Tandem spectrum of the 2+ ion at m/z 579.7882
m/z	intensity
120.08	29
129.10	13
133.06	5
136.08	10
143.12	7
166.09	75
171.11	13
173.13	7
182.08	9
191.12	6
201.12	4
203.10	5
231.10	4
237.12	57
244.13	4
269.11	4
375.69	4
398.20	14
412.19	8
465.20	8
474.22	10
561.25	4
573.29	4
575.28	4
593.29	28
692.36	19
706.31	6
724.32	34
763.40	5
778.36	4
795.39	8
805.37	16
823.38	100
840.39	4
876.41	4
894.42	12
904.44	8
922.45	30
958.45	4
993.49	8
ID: TEKDSYVVAF
Posterior probability: 0.99
Mods: none | Theoretical neutral mass: 1157.5605 Da | Backbone bonds with an ion: 7 of 9 | From protein: RNA-binding protein RO60 (RO60, P10155) | Organism: Homo sapiens | Observed mass: 1157.562 Da
Fragment assignments:
b7: 823.38
y1: 166.09
y2: 237.12
b6: 724.32
b8: 922.45
imm(F): 120.08
b7-18: 805.37
internal VA: 171.11
b4: 474.22
imm(Y): 136.08
b7^2+: 412.19
a7: 795.39
b8-18: 904.44
b9: 993.49
internal DSYV: 465.20
internal VA-28: 143.12
b6-18: 706.31
a2: 203.10
b2: 231.10
b5: 561.25
internal KD: 244.13

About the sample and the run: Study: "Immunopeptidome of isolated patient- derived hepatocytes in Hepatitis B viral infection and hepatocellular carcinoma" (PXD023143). The analysed material came from Homo sapiens. The analysis was done without digesting the sample with a protease. Setup: Orbitrap Fusion Lumos, HCD.